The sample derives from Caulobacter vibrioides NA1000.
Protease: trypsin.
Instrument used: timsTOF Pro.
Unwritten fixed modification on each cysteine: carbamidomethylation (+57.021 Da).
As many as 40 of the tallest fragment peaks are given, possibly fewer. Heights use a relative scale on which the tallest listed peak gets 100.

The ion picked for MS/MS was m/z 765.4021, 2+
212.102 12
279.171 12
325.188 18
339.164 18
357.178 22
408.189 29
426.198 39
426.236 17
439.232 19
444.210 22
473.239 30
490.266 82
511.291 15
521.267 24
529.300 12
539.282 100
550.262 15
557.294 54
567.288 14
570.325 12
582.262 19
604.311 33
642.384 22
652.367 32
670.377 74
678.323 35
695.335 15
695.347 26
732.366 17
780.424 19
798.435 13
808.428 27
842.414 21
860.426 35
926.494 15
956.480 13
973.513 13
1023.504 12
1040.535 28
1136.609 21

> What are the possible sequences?
EVQSLIQQNPNLF [confident, 99%]

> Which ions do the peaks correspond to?
539.282: b(5)-H2O; 490.266: y(4); 670.377: b(6); 557.294: b(5); 426.198: b(4)-H2O; 860.426: y(7); 604.311: y(5); 652.367: b(6)-H2O; 473.239: y(4)-NH3; 1040.535: b(9); 642.384: a(6); 357.178: b(3); 444.210: b(4); 439.232: int. NPNL; 780.424: b(7)-H2O; 325.188: int. PNL; 339.164: b(3)-H2O; 732.366: y(6); 926.494: b(8); 798.435: b(7); 973.513: y(8); 956.480: y(8)-NH3; 529.300: a(5); 212.102: int. NP; 279.171: y(2); 1023.504: b(9)-NH3

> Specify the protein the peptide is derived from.
YnbE-like lipoprotein (CCNA_03666, A0A0H3CDP7), residues 49 to 61.

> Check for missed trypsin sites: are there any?
No missed cleavages.